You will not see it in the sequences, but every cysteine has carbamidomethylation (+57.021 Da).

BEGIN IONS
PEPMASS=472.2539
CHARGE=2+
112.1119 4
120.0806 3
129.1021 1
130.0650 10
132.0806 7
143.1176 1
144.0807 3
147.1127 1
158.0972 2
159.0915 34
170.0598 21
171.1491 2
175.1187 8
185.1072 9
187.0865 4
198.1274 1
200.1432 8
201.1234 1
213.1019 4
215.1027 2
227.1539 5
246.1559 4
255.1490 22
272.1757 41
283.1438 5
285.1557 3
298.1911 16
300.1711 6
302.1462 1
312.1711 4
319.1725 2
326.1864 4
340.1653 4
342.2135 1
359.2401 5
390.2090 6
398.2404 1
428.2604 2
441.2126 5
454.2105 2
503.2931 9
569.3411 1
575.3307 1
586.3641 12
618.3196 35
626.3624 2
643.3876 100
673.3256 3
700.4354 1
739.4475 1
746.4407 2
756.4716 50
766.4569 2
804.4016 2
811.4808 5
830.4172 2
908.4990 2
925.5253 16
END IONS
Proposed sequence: [+26.0157]-IWDLASGR
Reliability: 85%
Could also be: none
Precursor mass error: +1.0 ppm | Intensity explained: 25% | Bond coverage: 6 of 7 | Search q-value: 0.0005 | Measured neutral mass: 942.493 Da
Annotation:
618.3196: y6
159.0915: imm. W
298.1911: a2
503.2931: y5
175.1187: y1
390.2090: y4
441.2126: b3
326.1864: b2
112.1119: a1
804.4016: y7
319.1725: y3
302.1462: y3-NH3

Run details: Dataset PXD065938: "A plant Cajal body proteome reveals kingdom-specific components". The material is from Nicotiana benthamiana. The sample: material: leaf nuclear fractions and isolated Cajal bodies; extract: fluorescence-activated sorted nuclei and particles, crosslink reversed; method: label-free, Orbitrap Exploris 480, top20 HCD; pooled peak list. The digestion used trypsin. Note that fragments of known charge are reported as if singly charged.